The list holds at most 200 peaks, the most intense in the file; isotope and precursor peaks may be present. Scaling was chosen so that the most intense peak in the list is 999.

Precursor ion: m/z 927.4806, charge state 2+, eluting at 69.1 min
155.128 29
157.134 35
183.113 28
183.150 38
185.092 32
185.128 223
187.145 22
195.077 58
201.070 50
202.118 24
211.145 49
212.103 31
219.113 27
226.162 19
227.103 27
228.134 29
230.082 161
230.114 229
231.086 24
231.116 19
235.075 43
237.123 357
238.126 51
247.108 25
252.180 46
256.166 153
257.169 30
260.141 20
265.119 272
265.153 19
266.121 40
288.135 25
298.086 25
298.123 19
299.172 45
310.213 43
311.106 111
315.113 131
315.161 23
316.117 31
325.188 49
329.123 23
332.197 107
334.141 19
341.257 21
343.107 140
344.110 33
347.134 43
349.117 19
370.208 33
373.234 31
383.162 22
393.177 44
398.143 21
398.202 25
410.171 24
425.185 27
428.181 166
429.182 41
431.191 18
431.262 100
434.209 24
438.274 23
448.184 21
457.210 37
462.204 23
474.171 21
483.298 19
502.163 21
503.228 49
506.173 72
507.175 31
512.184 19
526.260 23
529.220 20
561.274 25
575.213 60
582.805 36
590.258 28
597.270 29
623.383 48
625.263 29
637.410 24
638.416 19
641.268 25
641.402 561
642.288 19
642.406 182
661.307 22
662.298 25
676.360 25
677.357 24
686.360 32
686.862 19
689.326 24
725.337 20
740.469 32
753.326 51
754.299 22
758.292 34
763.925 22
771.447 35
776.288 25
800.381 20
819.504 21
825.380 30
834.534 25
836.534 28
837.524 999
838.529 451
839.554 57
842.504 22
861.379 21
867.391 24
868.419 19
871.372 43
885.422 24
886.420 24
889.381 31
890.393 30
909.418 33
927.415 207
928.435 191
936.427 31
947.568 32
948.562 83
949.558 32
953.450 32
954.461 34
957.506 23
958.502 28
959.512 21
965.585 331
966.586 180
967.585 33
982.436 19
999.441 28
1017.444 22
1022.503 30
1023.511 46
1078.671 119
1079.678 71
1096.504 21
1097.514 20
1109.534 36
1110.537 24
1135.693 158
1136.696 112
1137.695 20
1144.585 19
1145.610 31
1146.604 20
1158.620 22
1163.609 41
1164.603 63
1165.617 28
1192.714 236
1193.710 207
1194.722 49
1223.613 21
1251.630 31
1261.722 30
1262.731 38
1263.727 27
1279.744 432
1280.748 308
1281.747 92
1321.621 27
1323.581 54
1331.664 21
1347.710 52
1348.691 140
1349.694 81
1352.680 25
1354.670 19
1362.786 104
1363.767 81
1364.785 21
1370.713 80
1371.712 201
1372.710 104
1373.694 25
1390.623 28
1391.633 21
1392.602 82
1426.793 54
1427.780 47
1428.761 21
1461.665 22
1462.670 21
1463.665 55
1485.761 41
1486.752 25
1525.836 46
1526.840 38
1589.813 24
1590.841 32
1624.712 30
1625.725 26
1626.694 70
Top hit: TYYM[Oxidation]SGGLQPVPIVFR[Label:13C(6)15N(4)], 99%
Modifications: oxidation on M4 and a heavy SILAC label on R16; Calculated mass: 1852.9421 Da; Error: +2.4 ppm; Intensity explained: 56%; Bond coverage: 13 of 15; Source protein: Pyruvate dehydrogenase E1 component subunit beta, mitochondrial (PDHB, P11177); Position in protein: 130-145; Taxon: Homo sapiens; Order not shown by the fragments: T1-Y2, P12-I13
Identified fragments:
  183.150 int(PI-CO)
  185.128 y1+
  211.145 int(PI)
  228.134 int(GGL)
  235.075 int(M[Oxidation]S)
  237.123 a2+
  238.126 a2+ iso1
  247.108 b2-H2O+
  265.119 b2+
  266.121 b2+ iso1
  299.172 int(GLQ)
  310.213 int(VPI)
  311.106 int(YM[Oxidation])
  325.188 int(QPV)
  332.197 y2+
  349.117 int(M[Oxidation]SGG)
  410.171 b3-H2O+
  428.181 b3+
  429.182 b3+ iso1
  431.262 y3+
  438.274 int(LQPV)
  474.171 int(YYM[Oxidation])
  483.298 y8++
  575.213 b4+
  641.402 y5+
  642.406 y5+ iso1
  740.469 y6+
  758.292 b7-H2O+
  776.288 b7+
  825.380 b8-CH4SO+
  837.524 y7+
  838.529 y7+ iso1
  861.379 a8+
  871.372 b8-H2O+
  889.381 b8+
  890.393 b8+ iso1
  948.562 y8-NH3+
  949.558 y8-NH3+ iso1
  965.585 y8+
  966.586 y8+ iso1
  967.585 y8+ iso2
  999.441 b9-H2O+
  1017.444 b9+
  1078.671 y9+
  1079.678 y9+ iso1
  1135.693 y10+
  1136.696 y10+ iso1
  1137.695 y10+ iso2
  1192.714 y11+
  1193.710 y11+ iso1
  1194.722 y11+ iso2
  1261.722 y12-H2O+
  1262.731 y12-NH3+
  1263.727 y12-NH3+ iso1
  1279.744 y12+
  1280.748 y12+ iso1
  1281.747 y12+ iso2
  1362.786 y13-CH4SO+
  1426.793 y13+
  1525.836 y14-CH4SO+
  1526.840 y14-CH4SO+ iso1

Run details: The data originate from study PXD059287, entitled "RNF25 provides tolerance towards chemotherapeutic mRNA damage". Biological source: Homo sapiens. The study asks how cells tolerate RNA damage caused by the chemotherapeutic nucleoside analogue azacytidine, and identifies RNF25 as a resistance factor and GCN1/GCN2 as mediators of the integrated stress response. Triple-SILAC-labelled HAP1 cells of different genotypes (control AAVS, RNF25, GCN1 or GCN2 knockout) were treated with cytidine or azacytidine for 4 hours. Labels were pooled, and ubiquitylome (diGly) and phosphoproteome enrichments were analysed. SILAC HAP1 lysates (RIPA, 500 mM NaCl, sonication) pooled 1:1:1, acetone precipitated, trypsin digested; diGly antibody or TiO2 enrichment, SCX fractionation, StageTips; nanoLC C18 55 cm, DDA top15 HCD on Orbitrap. Experimental condition: strain: HAP1; material: cells; dose: 5 µM; time: 4 hours; extract: diGly (ubiquitin remnant) peptide enrichment. enzyme=trypsin. These are HCD spectra acquired on Q Exactive Plus.